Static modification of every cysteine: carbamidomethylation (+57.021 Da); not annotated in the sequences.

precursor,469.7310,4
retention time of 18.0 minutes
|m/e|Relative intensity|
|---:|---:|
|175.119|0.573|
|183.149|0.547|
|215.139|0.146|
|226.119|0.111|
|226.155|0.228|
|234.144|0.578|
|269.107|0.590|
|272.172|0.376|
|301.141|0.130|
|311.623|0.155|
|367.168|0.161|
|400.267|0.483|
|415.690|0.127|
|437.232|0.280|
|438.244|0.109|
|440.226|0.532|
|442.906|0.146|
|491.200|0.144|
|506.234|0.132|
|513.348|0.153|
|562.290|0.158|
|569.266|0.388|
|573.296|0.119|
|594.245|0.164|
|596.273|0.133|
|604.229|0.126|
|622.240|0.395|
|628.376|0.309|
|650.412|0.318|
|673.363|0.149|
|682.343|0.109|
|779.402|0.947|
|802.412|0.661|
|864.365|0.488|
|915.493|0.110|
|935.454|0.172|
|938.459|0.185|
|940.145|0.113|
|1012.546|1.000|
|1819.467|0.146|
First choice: MHESHLEPIEARPN[Deamidated]SK (strong)
Elemental formula: C79H126N24O27S | Precursor mass error: +0.2 ppm | Intensity explained: 46% | Bond coverage: 7 of 15 | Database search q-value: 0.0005 | Source protein: Amino acid transporter (slc1a2b, A0A6P6MFC6) | Location: 9-24 | Neutral mass: 1874.895 Da
Peak assignments: y2 234.144, b2 269.107, b5++ 311.623, int. ARPN[Deamidated] 440.226, int. HESH 491.200, y10-H2O++ 562.290, a5 594.245, b5-H2O 604.229, b5 622.240, y6 673.363, y7 802.412, b7 864.365, y8 915.493, parent++ 938.459, y9 1012.546

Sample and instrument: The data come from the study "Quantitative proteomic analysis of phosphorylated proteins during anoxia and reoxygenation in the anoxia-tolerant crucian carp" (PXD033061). The specimen is from Carassius carassius. Sample conditions: material: brain; extract: phosphopeptides (TiO2 enrichment). Digest: trypsin. Which instrument? Q Exactive.